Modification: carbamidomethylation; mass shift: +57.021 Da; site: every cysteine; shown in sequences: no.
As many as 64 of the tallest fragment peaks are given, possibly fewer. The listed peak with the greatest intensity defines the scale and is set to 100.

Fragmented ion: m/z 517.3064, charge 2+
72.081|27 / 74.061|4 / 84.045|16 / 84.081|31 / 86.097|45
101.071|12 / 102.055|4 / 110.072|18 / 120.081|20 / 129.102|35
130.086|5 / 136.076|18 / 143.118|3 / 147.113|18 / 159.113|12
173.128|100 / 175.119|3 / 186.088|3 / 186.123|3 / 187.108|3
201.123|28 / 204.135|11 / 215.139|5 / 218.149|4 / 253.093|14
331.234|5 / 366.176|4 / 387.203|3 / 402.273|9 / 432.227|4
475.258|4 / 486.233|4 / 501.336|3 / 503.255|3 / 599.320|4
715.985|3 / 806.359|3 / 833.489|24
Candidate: TVANFVALAK
ID confidence: almost certain, 99%
Mods: none; Chemical formula: C48H80N12O13; Bonds covered: 6 of 9; Taxon: Streptococcus mutans; Precursor neutral mass: 1032.598 Da; Stretches of unproven order: T1-V2, A3-F5
Fragment ions: 173.128 [a2], 86.097 [Imm-L/I], 129.102 [y1-H2O], 84.081 [Imm-K-NH3], 201.123 [b2], 72.081 [Imm-V], 833.489 [y8], 120.081 [Imm-F], 147.113 [y1], 402.273 [y4], 331.234 [y3], 130.086 [y1-NH3], 74.061 [a1], 432.227 [internal-VANF], 218.149 [y2], 186.088 [internal-AN], 501.336 [y5]

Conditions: Species: Streptococcus mutans serotype C. Sample details: material: cytoplasmic membrane; medium: Terleckyj defined medium; genotype: srtA deletion. Cleavage enzyme: trypsin. The peptides were measured on Q Exactive HF.